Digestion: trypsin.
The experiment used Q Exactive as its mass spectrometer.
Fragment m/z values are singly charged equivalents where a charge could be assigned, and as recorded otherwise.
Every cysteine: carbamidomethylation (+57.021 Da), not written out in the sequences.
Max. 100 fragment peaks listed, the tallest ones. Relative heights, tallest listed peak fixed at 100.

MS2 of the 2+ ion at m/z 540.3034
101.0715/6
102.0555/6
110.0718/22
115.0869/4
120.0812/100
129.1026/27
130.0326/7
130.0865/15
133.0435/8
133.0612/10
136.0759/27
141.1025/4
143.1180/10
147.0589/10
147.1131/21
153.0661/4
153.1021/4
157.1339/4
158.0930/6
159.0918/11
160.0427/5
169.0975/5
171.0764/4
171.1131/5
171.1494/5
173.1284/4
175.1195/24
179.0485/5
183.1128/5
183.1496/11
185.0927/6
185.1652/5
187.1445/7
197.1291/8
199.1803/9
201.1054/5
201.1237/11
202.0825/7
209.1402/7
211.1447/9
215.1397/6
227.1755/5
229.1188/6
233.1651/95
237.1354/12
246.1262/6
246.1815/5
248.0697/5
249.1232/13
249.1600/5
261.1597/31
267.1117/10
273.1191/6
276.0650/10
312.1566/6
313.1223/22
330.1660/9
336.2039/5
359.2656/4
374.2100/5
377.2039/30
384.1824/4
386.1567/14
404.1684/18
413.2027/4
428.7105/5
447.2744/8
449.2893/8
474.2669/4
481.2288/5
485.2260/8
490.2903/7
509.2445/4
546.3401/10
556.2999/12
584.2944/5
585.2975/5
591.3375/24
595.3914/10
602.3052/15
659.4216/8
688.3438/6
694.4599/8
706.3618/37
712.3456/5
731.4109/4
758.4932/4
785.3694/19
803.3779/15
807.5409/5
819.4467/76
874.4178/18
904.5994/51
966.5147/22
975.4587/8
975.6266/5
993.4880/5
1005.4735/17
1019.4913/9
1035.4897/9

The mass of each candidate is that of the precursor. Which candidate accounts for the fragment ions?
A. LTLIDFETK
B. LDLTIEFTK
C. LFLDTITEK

(C)
Matched b and y fragment ions: 4 for A, 3 for B and 8 for C.

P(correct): 0.99
Fragment annotation: 147.1131 = y1, 377.2039 = y3, 490.2903 = y4, 591.3375 = y5, 706.3618 = y6, 819.4467 = y7, 966.5147 = y8, 261.1597 = b2, 129.1026 = y1-H2O, 130.0865 = y1-NH3, 237.1354 = y4-NH3 2+, 233.1651 = a2, 312.1566 = int(LDT-H2O), 330.1660 = int(LDT), 102.0555 = Imm-E, 120.0812 = Imm-F